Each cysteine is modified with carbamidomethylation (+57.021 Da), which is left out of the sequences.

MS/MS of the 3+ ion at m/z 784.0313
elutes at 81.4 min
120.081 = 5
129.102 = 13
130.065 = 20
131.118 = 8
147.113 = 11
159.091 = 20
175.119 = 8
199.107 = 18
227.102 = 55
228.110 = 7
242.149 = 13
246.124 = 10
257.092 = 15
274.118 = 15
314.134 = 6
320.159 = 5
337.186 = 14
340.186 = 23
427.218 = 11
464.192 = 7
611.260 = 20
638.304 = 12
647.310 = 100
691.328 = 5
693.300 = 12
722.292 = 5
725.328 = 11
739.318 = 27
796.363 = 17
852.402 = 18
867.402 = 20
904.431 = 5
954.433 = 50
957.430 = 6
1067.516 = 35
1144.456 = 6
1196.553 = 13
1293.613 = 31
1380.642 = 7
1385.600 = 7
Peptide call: LQGELHYENADDLLQFCER
Confidence in the match: 0.90
Mods: only the fixed ones | Elemental formula: C101H152N28O35S | Matched intensity: 18% | Cleavages seen: 7 of 18 | Observed mass: 2349.072 Da | Order not fixed by the main ion series: L1-Q2, G3-D12, C17-E18
What each peak is: {"F immonium": 120.081, "y1": 175.119, "b2": 242.149, "y3": 464.192, "y4": 611.260, "b12++": 693.300, "y5-NH3": 722.292, "y5": 739.318, "y6": 852.402, "b12": 1385.600}

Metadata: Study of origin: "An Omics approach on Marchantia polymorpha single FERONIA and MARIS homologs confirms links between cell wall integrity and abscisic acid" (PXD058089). The specimen is from Marchantia polymorpha. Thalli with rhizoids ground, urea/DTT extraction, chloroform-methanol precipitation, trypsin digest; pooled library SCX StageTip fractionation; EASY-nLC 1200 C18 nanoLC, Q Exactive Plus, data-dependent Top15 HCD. Sample conditions: run type: fraction series; material: thallus with rhizoids; pooled conditions: Tak-1, Tak-2, Mpfer-1, Mpmri-1; extract: strong cation exchange fractionation; fraction: SCX fraction 8. Proteins were digested with trypsin. The spectra come from Q Exactive Plus, and fragmentation was by HCD.